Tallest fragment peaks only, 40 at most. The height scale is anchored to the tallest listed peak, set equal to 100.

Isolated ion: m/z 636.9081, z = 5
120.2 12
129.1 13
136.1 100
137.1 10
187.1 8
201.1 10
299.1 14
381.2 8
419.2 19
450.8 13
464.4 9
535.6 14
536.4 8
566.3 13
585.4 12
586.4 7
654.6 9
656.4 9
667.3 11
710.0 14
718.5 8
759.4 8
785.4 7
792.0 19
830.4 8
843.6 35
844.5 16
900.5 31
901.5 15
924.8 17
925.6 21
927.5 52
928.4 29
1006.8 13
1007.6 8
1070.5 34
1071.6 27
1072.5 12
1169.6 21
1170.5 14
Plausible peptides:
1) ISRVEAEDLGVYYCFQGSHVPYTFGGGTK: 99%
Formula: C144H210N36O44S
Share of listed intensity explained: 79%
Bonds covered: 17 of 28
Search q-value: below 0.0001
Neutral mass: 3179.504 Da
Peaks accounted for:
  419.2 y5
  566.3 y6
  667.3 y7
  830.4 y8
  927.5 y9
  464.4 y9 2+
  654.6 y13 2+
  718.5 y14 2+
  792.0 y15 2+
  843.6 y16 2+
  924.8 y17 2+
  1006.8 y18 2+
  201.1 b2
  585.4 b5
  656.4 b6
  785.4 b7
  900.5 b8
  450.8 b8 2+
  1070.5 b10
  1169.6 b11
  129.1 y1-H2O
  120.2 immonium F
  136.1 immonium Y
  901.5 b8 isotope
  928.4 y9 isotope
  1071.6 b10 isotope
  1170.5 b11 isotope

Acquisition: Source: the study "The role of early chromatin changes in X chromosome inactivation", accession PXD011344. Material from Mus musculus was analysed. The sample: strain: TX1072 female embryonic stem cell line or derived clone; material: embryonic stem cell nuclear extract; extract: anti-FLAG immunoprecipitation, on-bead digest. Cleavage enzyme: trypsin. The mass spectrometer used was Orbitrap Fusion, with HCD as the fragmentation method. Fragment m/z values are accurate only to about 0.5.